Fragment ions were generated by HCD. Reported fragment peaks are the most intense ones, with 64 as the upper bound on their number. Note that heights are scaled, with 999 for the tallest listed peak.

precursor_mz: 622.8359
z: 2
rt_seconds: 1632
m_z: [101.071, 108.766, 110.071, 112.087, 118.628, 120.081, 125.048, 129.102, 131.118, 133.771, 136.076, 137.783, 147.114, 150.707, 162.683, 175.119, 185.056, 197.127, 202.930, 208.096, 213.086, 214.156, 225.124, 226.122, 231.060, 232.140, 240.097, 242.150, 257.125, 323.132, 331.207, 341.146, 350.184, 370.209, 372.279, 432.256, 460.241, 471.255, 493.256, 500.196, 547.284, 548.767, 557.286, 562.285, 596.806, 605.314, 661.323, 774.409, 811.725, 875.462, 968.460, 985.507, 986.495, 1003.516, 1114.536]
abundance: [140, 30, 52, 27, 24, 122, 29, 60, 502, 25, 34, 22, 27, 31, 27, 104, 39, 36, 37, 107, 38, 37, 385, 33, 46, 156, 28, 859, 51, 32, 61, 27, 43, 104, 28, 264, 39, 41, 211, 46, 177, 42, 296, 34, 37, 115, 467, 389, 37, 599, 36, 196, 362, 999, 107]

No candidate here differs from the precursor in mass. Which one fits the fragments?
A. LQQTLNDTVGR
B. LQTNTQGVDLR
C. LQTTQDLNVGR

LQQTLNDTVGR, labeled A. Matched b and y ion counts: 12 for A, 3 for B and 5 for C.

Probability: 0.99
What each peak is: 1003.52: y9; 242.15: b2; 875.46: y8; 661.32: y6; 774.41: y7; 225.12: b2-17; 986.50: y9-17; 557.29: y10-18^2+; 432.26: y4; 493.26: y9-18^2+; 985.51: y9-18; 547.28: y5; 232.14: y2; 101.07: imm Q; 1114.54: y10-17; 370.21: b3; 175.12: y1; 331.21: y3; 257.13: int QQ; 471.26: b4; 214.16: a2; 112.09: imm R-17